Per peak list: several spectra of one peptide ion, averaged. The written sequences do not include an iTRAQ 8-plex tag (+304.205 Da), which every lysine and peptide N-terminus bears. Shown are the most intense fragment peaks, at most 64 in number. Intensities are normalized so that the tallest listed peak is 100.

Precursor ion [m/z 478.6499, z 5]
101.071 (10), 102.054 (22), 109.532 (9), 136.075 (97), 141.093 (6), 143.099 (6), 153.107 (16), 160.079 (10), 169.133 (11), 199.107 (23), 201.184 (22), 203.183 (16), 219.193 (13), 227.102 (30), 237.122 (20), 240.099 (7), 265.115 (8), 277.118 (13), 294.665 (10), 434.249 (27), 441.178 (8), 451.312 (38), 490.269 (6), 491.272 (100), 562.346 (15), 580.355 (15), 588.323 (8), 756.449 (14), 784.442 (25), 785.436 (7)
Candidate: EGPPVFEQPEMTYEK
ID confidence: fairly confident, 90%
Alternative assignments: -
Formula: C94[13C]14H165N23[15N]2O33S; Bonds covered: 6 of 14
Peak assignments: Imm-Q at 101.071, Imm-E at 102.054, Imm-Y at 136.075, int PE-CO at 199.107, int PE at 227.102, int TY-CO at 237.122, int TY at 265.115, int FE at 277.118, b(1)+ at 434.249, y(1)+ at 451.312, b(2)+ at 491.272, y(2)-H2O+ at 562.346, y(2)+ at 580.355, b(3)+ at 588.323, a(5)+ at 756.449, b(5)+ at 784.442, b(5)+ isotope at 785.436

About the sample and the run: The biological material was derived from Arabidopsis thaliana. Fragmentation technique: HCD.